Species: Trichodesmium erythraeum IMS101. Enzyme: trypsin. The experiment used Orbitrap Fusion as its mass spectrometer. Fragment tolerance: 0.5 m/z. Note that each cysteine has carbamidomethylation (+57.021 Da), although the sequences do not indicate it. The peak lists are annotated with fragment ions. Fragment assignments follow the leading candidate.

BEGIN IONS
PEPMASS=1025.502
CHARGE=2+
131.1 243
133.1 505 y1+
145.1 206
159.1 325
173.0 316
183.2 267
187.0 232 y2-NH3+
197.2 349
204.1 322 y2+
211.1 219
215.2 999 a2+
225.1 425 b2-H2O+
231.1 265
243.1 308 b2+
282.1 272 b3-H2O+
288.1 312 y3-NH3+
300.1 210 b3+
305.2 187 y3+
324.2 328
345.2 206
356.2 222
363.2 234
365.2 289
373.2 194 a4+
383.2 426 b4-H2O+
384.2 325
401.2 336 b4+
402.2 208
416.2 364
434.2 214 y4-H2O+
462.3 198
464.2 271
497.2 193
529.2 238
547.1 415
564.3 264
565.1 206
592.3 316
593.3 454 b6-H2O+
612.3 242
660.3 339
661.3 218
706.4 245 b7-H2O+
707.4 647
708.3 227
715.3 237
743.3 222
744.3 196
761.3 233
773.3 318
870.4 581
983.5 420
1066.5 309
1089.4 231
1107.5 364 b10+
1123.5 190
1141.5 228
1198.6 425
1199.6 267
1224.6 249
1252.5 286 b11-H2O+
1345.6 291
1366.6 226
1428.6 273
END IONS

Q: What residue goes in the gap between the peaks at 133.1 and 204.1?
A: Peak-to-peak difference 71.0; matches alanine (A), residue mass 71.0.

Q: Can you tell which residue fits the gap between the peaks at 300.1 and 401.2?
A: The peaks are 101.1 apart, matching threonine (T) with residue mass 101.0.

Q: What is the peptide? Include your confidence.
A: EIGTPIIMHDYLTGGFTAN
ID confidence: near certain